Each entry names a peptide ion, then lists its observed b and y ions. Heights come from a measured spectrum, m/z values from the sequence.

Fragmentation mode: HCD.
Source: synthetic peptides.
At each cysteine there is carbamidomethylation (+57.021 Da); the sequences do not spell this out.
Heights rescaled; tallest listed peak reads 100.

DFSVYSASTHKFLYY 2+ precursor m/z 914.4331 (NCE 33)
182.081 9 y1
263.103 83 b2
345.145 43 y2
350.135 100 b3
449.203 16 b4
458.229 2 y3
529.769 1 y8²⁺
565.287 2 y9²⁺
608.803 5 y10²⁺
685.822 9 b12²⁺
690.335 8 y11²⁺
699.298 2 b6
733.392 16 y5
739.869 2 y12²⁺
742.364 6 b13²⁺
770.336 1 b7
783.385 4 y13²⁺
823.896 2 b14²⁺
856.920 1 y14²⁺
870.451 9 y6
971.499 4 y7
1058.531 8 y8
1095.474 2 b10
1129.568 7 y9
1216.600 16 y10
1223.569 6 b11
1370.638 3 b12
1379.663 15 y11
1478.731 1 y12
1483.722 2 b13

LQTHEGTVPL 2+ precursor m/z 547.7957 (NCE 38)
132.102 1 y1
229.155 100 y2
242.150 3 b2
343.198 1 b3
480.257 5 b4
609.299 9 b5
666.321 4 b6
767.368 9 b7
866.437 4 b8

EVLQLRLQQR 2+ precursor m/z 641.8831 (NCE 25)
175.119 31 y1
229.118 17 b2
342.202 4 b3
431.236 6 y3
470.261 5 b4
544.320 17 y4
554.827 4 b9²⁺
577.362 100 y9²⁺
739.446 7 b6
980.589 7 b8
1108.647 32 b9

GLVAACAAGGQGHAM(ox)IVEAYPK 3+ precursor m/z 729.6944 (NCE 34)
147.113 24 y1
171.113 36 b2
244.166 100 y2
270.181 41 b3
341.218 13 b4
407.229 13 y3
412.255 4 b5
478.266 13 y4
587.800 3 y10²⁺
607.309 8 y5
616.311 3 y11²⁺
706.377 7 y6
708.851 4 y13²⁺
737.361 13 y14²⁺
772.880 12 y15²⁺
808.398 10 y16²⁺
819.461 4 y7
888.414 7 y17²⁺
923.932 9 y18²⁺
959.451 4 y19²⁺
1231.614 6 y11

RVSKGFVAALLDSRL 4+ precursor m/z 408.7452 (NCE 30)
132.102 6 y1
245.635 2 y4²⁺
256.177 2 b2
288.203 2 y2
302.177 2 y5²⁺
338.200 2 b6²⁺
343.209 3 b3
375.235 64 y3
387.735 7 b7²⁺
423.253 13 b8²⁺
458.772 23 b9²⁺
471.304 3 b4
490.262 100 y4
515.314 6 b10²⁺
528.325 2 b5
603.346 26 y5
675.394 5 b6
716.430 1 y6
774.462 3 b7
845.499 1 b8
916.536 5 b9

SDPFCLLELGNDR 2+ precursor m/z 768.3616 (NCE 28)
175.119 4 y1
203.066 2 b2
290.146 2 y2
300.119 6 b3
404.189 4 y3
447.187 4 b4
461.210 26 y4
545.271 2 y9²⁺
574.294 22 y5
607.218 8 b5
618.806 1 y10²⁺
667.332 100 y11²⁺
703.337 37 y6
720.302 9 b6
724.846 2 y12²⁺
816.421 40 y7
833.386 8 b7
929.505 28 y8
962.429 5 b8
1075.513 3 b9
1089.536 38 y9
1132.534 1 b10
1236.604 11 y10
1246.577 1 b11
1333.657 6 y11

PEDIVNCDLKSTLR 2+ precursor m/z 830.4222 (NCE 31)
175.119 18 y1
227.103 18 b2
342.130 100 b3
455.214 48 b4
476.283 22 y4
553.785 5 y9²⁺
554.282 17 b5
603.319 3 y10²⁺
604.378 12 y5
659.861 10 y11²⁺
717.375 13 y12²⁺
717.462 20 y6
781.896 10 y13²⁺
832.489 14 y7
943.383 8 b8
992.519 35 y8
1106.562 89 y9
1205.631 62 y10
1318.715 11 y11
1433.742 12 y12

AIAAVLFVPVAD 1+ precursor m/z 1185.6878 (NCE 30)
185.128 6 b2
256.166 24 b3
304.150 2 y3
327.203 49 b4
401.203 57 y4
426.271 100 b5
500.271 12 y5
539.355 66 b6
686.424 73 b7
785.492 11 b8

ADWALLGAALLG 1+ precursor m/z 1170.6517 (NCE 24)
373.151 3 b3
444.188 6 b4
501.303 2 y6
557.272 19 b5
614.387 3 y7
670.356 24 b6
727.377 17 b7
798.414 52 b8
869.452 100 b9
982.536 68 b10
1095.620 29 b11

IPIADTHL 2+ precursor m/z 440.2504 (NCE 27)
132.102 4 y1
211.144 21 b2
269.161 10 y2
324.228 2 b3
370.208 14 y3
374.703 4 b7²⁺
383.708 100 y7²⁺
485.235 9 y4
510.292 3 b5
556.273 37 y5
669.357 23 y6
748.399 2 b7
766.409 19 y7